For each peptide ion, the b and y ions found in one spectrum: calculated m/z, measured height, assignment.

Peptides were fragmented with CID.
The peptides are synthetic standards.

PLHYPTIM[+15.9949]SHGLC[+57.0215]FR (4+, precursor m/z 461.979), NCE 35
174.605=1 <b3^2>
175.119=1 <y1>
211.144=3 <b2>
241.613=1 <y3^2>
256.137=9 <b4^2>
292.810=1 <y7^3>
298.155=1 <y4^2>
304.663=4 <b5^2>
322.187=3 <y2>
326.665=5 <y5^2>
341.821=3 <y8^3>
348.203=50 <b3>
355.187=16 <b6^2>
379.516=9 <y9^3>
395.195=8 <y6^2>
411.729=14 <b7^2>
413.199=3 <y10^3>
438.711=8 <y7^2>
455.232=2 <b12^3>
482.218=15 <y3>
485.247=3 <b8^2>
499.904=23 <y12^3>
511.266=40 <b4>
512.229=60 <y8^2>
528.763=2 <b9^2>
545.590=7 <y13^3>
568.771=57 <y9^2>
595.302=5 <y4>
597.292=7 <b10^2>
608.319=4 <b5>
619.294=40 <y10^2>
652.324=24 <y5>
667.821=100 <y11^2>
682.345=3 <b12^2>
709.367=12 <b6>
749.352=5 <y12^2>
762.360=1 <b13^2>
789.382=1 <y6>
822.451=1 <b7>
876.414=2 <y7>
969.486=1 <b8>
1023.450=1 <y8>
1056.518=1 <b9>
1136.534=1 <y9>
1237.582=1 <y10>

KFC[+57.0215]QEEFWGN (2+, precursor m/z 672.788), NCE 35
190.082=3 <y2>
276.171=3 <b2>
347.155=1 <b5^2>
376.162=38 <y3>
436.201=8 <b3>
485.210=3 <b7^2>
523.230=37 <y4>
564.260=23 <b4>
578.250=38 <b8^2>
606.761=29 <b9^2>
652.273=17 <y5>
693.302=19 <b5>
781.315=11 <y6>
822.345=51 <b6>
909.374=8 <y7>
969.413=100 <b7>
1069.404=6 <y8>
1155.493=97 <b8>
1212.514=32 <b9>
1216.473=1 <y9>

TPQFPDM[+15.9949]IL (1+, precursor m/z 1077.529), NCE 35
327.166=1 <b3>
392.221=2 <y3>
474.235=15 <b4>
507.248=4 <y4>
571.287=1 <b5>
604.301=100 <y5>
686.314=14 <b6>
751.370=61 <y6>
833.350=14 <b7>
879.428=19 <y7>
946.434=62 <b8>
976.481=10 <y8>

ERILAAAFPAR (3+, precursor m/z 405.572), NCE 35
172.108=9 <y3^2>
175.119=1 <y1>
200.121=1 <b3^2>
245.642=28 <y4^2>
246.156=28 <y2>
256.663=1 <b4^2>
281.161=10 <y5^2>
286.151=1 <b2>
292.182=3 <b5^2>
316.679=11 <y6^2>
327.700=16 <b6^2>
343.209=100 <y3>
352.198=3 <y7^2>
363.219=50 <b7^2>
399.235=1 <b3>
436.753=76 <b8^2>
465.282=1 <y9^2>
485.279=2 <b9^2>
490.277=53 <y4>
512.319=3 <b4>
561.314=16 <y5>
583.356=9 <b5>
632.352=3 <y6>
654.393=13 <b6>
703.389=1 <y7>
725.430=21 <b7>
816.473=1 <y8>
872.499=3 <b8>
929.557=1 <y9>
1040.589=1 <b10>

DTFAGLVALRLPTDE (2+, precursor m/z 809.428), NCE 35
263.087=2 <y2>
364.135=2 <y3>
364.150=2 <b3>
422.232=1 <y7^2>
435.187=1 <b4>
461.188=67 <y4>
492.209=2 <b5>
507.285=1 <y9^2>
574.272=68 <y5>
579.338=3 <b11^2>
592.338=2 <y11^2>
605.293=9 <b6>
678.388=20 <b13^2>
701.390=12 <y13^2>
704.361=16 <b7>
730.373=41 <y6>
735.901=60 <b14^2>
751.914=9 <y14^2>
775.398=20 <b8>
843.457=26 <y7>
888.483=23 <b9>
914.494=28 <y8>
1013.563=18 <y9>
1044.584=77 <b10>
1126.647=3 <y10>
1157.668=100 <b11>
1183.668=6 <y11>
1254.705=3 <y12>
1254.720=3 <b12>
1401.774=1 <y13>

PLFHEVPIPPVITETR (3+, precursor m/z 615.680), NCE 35
175.119=1 <y1>
211.144=1 <b2>
248.139=1 <b4^2>
276.167=2 <y2>
310.174=1 <y5^2>
358.213=1 <b3>
359.708=1 <y6^2>
362.195=1 <b6^2>
405.209=1 <y3>
408.235=1 <y7^2>
410.721=5 <b7^2>
456.761=100 <y8^2>
467.263=11 <b8^2>
495.271=1 <b4>
506.257=2 <y4>
515.790=10 <b9^2>
561.830=3 <y10^2>
564.316=1 <b10^2>
624.314=1 <b5>
670.392=2 <b12^2>
675.885=1 <y12^2>
718.409=1 <y6>
720.916=1 <b13^2>
723.382=5 <b6>
744.414=1 <y13^2>
785.437=1 <b14^2>
815.462=10 <y7>
820.435=1 <b7>
835.961=1 <b15^2>
874.491=1 <y15^2>
912.515=10 <y8>
933.519=51 <b8>
1025.599=1 <y9>
1030.572=1 <b9>
1122.652=1 <y10>
1226.693=1 <b11>

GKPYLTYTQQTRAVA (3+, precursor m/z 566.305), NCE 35
186.124=2 <b2>
189.123=1 <y2>
260.160=1 <y3>
280.166=1 <b5^2>
283.176=1 <b3>
323.188=1 <y6^2>
330.689=1 <b6^2>
387.217=2 <y7^2>
412.221=1 <b7^2>
416.262=3 <y4>
437.741=2 <y8^2>
446.240=1 <b4>
462.745=3 <b8^2>
517.309=11 <y5>
519.272=2 <y9^2>
559.324=2 <b5>
590.803=4 <b10^2>
626.338=1 <y11^2>
641.327=2 <b11^2>
645.368=10 <y6>
660.372=2 <b6>
719.378=12 <b12^2>
754.896=100 <b13^2>
756.396=25 <y13^2>
773.426=2 <y7>
804.431=55 <b14^2>
820.444=1 <y14^2>
823.435=2 <b7>
874.474=1 <y8>
924.483=2 <b8>
1037.537=1 <y9>
1052.541=1 <b9>
1251.669=1 <y11>
1281.647=1 <b11>

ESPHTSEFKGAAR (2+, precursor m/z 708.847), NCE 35
217.082=1 <b2>
246.156=1 <y2>
314.135=1 <b3>
317.193=1 <y3>
320.140=1 <b6^2>
325.193=1 <y6^2>
374.215=7 <y4>
384.662=1 <b7^2>
389.714=1 <y7^2>
433.230=4 <y8^2>
451.194=3 <b4>
458.196=2 <b8^2>
502.310=5 <y5>
522.243=1 <b9^2>
550.754=1 <b10^2>
552.241=16 <b5>
552.283=16 <y10^2>
586.273=1 <b11^2>
600.810=100 <y11^2>
639.273=1 <b6>
644.326=21 <y12^2>
649.378=12 <y6>
768.316=4 <b7>
778.421=6 <y7>
865.453=17 <y8>
915.384=2 <b8>
966.500=19 <y9>
1043.479=3 <b9>
1100.501=1 <b10>
1103.559=5 <y10>
1171.538=1 <b11>
1200.612=2 <y11>
1242.575=2 <b12>
1287.644=1 <y12>

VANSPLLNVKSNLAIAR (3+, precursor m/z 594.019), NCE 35
171.113=2 <b2>
175.119=1 <y1>
246.156=1 <y2>
272.184=1 <y5^2>
285.156=2 <b3>
329.206=1 <y6^2>
359.240=2 <y3>
372.188=5 <b4>
430.277=5 <y4>
436.769=2 <y8^2>
469.241=1 <b5>
486.303=6 <y9^2>
518.811=1 <b10^2>
543.325=6 <y10^2>
543.361=6 <y5>
562.327=5 <b11^2>
582.325=13 <b6>
599.867=1 <y11^2>
619.349=1 <b12^2>
656.409=2 <y12^2>
657.404=1 <y6>
675.891=3 <b13^2>
695.409=1 <b7>
704.935=61 <y13^2>
711.409=1 <b14^2>
744.436=2 <y7>
748.451=29 <y14^2>
767.951=2 <b15^2>
803.470=1 <b16^2>
805.473=100 <y15^2>
809.452=1 <b8>
840.991=18 <y16^2>
872.531=1 <y8>
908.520=1 <b9>
971.600=1 <y9>
1036.615=1 <b10>
1085.643=1 <y10>
1198.727=1 <y11>
1408.863=1 <y13>

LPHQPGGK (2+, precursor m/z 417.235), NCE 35
147.113=1 <y1>
204.134=1 <y2>
211.144=1 <b2>
261.156=1 <y3>
287.161=1 <b5^2>
312.167=100 <y6^2>
344.182=1 <b7^2>
348.203=1 <b3>
358.208=5 <y4>
360.693=17 <y7^2>
476.262=2 <b4>
486.267=3 <y5>
573.314=1 <b5>
623.326=6 <y6>
630.336=1 <b6>
687.357=1 <b7>
720.379=1 <y7>

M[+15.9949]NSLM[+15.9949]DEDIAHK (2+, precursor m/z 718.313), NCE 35
262.086=40 <b2>
284.172=28 <y2>
349.118=25 <b3>
355.209=45 <y3>
414.198=1 <y7^2>
462.202=13 <b4>
468.293=74 <y4>
487.716=6 <y8^2>
544.258=9 <y9^2>
583.320=46 <y5>
587.774=24 <y10^2>
609.237=21 <b5>
644.796=17 <y11^2>
645.260=58 <b11^2>
712.362=29 <y6>
724.264=8 <b6>
827.389=85 <y7>
853.307=10 <b7>
968.334=44 <b8>
974.425=100 <y8>
1081.418=20 <b9>
1087.509=66 <y9>
1152.455=18 <b10>
1174.541=64 <y10>
1288.584=6 <y11>
1289.514=27 <b11>